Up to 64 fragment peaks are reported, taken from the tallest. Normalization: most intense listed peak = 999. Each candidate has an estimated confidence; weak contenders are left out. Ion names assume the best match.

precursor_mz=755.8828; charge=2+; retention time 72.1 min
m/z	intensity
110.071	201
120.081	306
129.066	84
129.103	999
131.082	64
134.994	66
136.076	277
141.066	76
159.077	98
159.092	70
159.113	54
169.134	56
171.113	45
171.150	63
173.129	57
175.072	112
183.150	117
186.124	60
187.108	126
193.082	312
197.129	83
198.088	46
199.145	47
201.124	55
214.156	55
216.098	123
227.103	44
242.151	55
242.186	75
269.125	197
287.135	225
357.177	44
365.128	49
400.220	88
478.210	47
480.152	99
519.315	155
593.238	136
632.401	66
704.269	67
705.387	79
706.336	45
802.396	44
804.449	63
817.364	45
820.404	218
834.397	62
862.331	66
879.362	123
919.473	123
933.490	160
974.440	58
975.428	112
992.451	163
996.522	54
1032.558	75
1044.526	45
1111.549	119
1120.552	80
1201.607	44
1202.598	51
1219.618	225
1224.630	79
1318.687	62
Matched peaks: 120.081 = imm. F, 131.082 = a2, 141.066 = b2-H2O, 159.077 = b2, 159.113 = internal VS-CO, 171.150 = internal VV-CO, 175.072 = y2-H2O, 187.108 = internal VS, 193.082 = y2, 198.088 = internal SQ-H2O, 199.145 = internal VV, 214.156 = internal QL-CO, 216.098 = internal SQ, 242.151 = internal QL, 242.186 = internal LK, 269.125 = b3-H2O, 287.135 = b3, 357.177 = internal QLD, 365.128 = internal CNF, 400.220 = b4, 478.210 = internal CNFL, 480.152 = internal DCNF, 519.315 = y5, 632.401 = y6, 879.362 = b8, 974.440 = b9-H2O, 975.428 = b9-NH3, 992.451 = b9, 996.522 = y9, 1111.549 = y10, 1120.552 = b10, 1201.607 = b11-H2O, 1202.598 = b11-NH3, 1219.618 = b11, 1224.630 = y11, 1318.687 = b12
Ranked matches:
1) ASQLDCNFLKVVSS 99%
Modified residues: none; Molecular formula: C65H107N17O22S; Calculated monoisotopic mass: 1509.7497 Da; Share of listed intensity explained: 52%; Cleavages seen: 9 of 13; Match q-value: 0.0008; Protein: 26S proteasome regulatory subunit 10B (PSMC6, P62333); Species: Homo sapiens; Measured neutral mass: 1509.751 Da

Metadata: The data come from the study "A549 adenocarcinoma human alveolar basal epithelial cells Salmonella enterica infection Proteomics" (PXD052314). The study covers Escherichia coli and Homo sapiens. Conditions of this sample: strain: A549; material: cells. Keep in mind that nobody digested this sample with a protease before measuring it. Data were collected with HCD fragmentation on Orbitrap Exploris 480.